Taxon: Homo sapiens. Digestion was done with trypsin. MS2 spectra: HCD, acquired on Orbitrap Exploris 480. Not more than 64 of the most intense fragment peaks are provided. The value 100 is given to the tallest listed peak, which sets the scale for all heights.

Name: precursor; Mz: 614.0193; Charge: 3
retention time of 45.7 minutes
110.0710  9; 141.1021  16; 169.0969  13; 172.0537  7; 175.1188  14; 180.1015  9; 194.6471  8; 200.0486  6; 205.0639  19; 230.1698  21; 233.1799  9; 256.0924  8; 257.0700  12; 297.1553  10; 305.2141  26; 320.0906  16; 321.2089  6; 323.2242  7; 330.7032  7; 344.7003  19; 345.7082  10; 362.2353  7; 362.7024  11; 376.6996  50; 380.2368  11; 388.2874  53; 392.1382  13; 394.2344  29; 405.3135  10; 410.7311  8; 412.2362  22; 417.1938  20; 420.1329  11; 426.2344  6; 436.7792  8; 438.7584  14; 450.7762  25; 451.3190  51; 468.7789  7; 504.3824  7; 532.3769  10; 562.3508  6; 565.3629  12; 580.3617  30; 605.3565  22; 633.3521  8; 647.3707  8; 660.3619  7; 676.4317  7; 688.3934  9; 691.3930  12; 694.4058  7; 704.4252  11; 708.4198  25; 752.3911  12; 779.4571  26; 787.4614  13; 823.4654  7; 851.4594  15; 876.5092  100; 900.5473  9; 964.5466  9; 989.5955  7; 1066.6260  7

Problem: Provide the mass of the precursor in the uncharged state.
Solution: 1839.036 Da, the result of (m/z minus 1.00728) times 3.

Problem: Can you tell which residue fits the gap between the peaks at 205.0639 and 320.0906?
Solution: The separation is 115.0267, consistent with aspartate (D) at residue mass 115.0269.

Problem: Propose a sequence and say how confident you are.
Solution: M(+15.99)GDK(+304.21)VLPAQEK(+304.21) (0.99)

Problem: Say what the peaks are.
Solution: y_1+ 451.32, y_2+ 580.36, y_3+ 708.42, y_4+ 779.46, y_5+ 876.51, y_5++ 438.76, y_6+ 989.60, b_2+ 205.06, b_3+ 320.09, b_4+ 752.39, b_4++ 376.70, b_5+ 851.46, b_5++ 426.23, b_6+ 964.55, y_2-H2O+ 562.35, y_3-NH3+ 691.39, y_3-H2O++ 345.71, b_3-CH4SO+ 256.09, b_4-CH4SO+ 688.39, b_5-CH4SO+ 787.46, b_6-CH4SO+ 900.55, a_5+ 823.47, internal-PA-CO 141.10, internal-PA 169.10, internal-PAQ 297.16, internal-K(+304.21)V-CO 504.38, internal-K(+304.21)V 532.38, internal-GDK(+304.21) 605.36, internal-GDK(+304.21)V 704.43, whole tag 305.21

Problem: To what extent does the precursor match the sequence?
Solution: Expected m/z 614.0213; deviation -3.3 ppm.

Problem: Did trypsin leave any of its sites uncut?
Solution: No cut occurred after K4, so the count is 1.